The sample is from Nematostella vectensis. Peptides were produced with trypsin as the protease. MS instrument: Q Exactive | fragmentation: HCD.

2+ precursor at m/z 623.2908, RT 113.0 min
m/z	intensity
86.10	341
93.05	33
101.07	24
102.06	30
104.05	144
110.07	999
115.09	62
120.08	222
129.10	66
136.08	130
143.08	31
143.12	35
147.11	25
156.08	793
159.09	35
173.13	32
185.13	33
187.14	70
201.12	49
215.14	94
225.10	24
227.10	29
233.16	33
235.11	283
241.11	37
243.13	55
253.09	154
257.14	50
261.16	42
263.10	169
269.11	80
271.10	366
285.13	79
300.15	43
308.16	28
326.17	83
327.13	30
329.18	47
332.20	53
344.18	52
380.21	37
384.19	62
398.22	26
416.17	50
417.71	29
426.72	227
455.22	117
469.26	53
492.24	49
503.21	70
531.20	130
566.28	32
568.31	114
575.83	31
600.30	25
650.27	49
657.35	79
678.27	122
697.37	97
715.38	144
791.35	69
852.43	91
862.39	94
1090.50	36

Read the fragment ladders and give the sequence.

Precursor (2+) at m/z 623.2908: neutral mass 1244.567 Da.

Starting from water plus a proton (19.018), the y series reads from the C-terminus:
y1 156.08: +137.06 = H
y2 271.10: +115.02 = D
y3 384.19: +113.09 = L/I
y4 455.22: +71.03 = A
y5 568.31: +113.09 = L/I
y6 715.38: +147.07 = F
y7 852.43: +137.05 = H
Final y -> MH+: 393.14 = unidentified residues

Stepping through the b ions from the N-terminus, beginning from a proton (1.007):
b2 263.10: +262.09 = maybe D + F, or M + M; order not shown
b4 531.20: +268.10 = maybe H + M; order not shown
b5 678.27: +147.07 = F
b6 791.35: +113.08 = L/I
b7 862.39: +71.04 = A
b9 1090.50: +228.11 = maybe D + L/I, or E + V, or M + P; order not shown
From the end of the b ladder to the whole peptide (MH+, less water): 137.06 = H

Across the two ladders, b 263.10 to the complement of y 852.43: 131.05 = M

Result: [262.09 Da]MHFLALDH, incomplete where a mass is shown. Leu and Ile weigh the same, so both are written L.

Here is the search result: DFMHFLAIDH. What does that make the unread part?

The gap of 262.09 is DF, calculated 262.095.
Total: 1244.565 Da calculated, 1244.567 Da from the precursor.

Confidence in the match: 0.99
Fragment assignments:
86.10  imm(L/I)
104.05  imm(M)
110.07  imm(H)
120.08  imm(F)
156.08  y1
185.13  int LA
233.16  int FL-CO
235.11  a2
241.11  int MH-CO
253.09  y2-H2O
257.14  int HF-CO
261.16  int FL
263.10  b2
269.11  int MH
271.10  y2
285.13  int HF
300.15  int AID
332.20  int FLA
384.19  y3
398.22  int HFL
416.17  int FMH
417.71  y7-H2O^2+
426.72  y7^2+
455.22  y4
469.26  int HFLA
492.24  y8^2+
503.21  a4
531.20  b4
568.31  y5
650.27  a5
678.27  b5
697.37  y6-H2O
715.38  y6
791.35  b6
852.43  y7
862.39  b7
1090.50  b9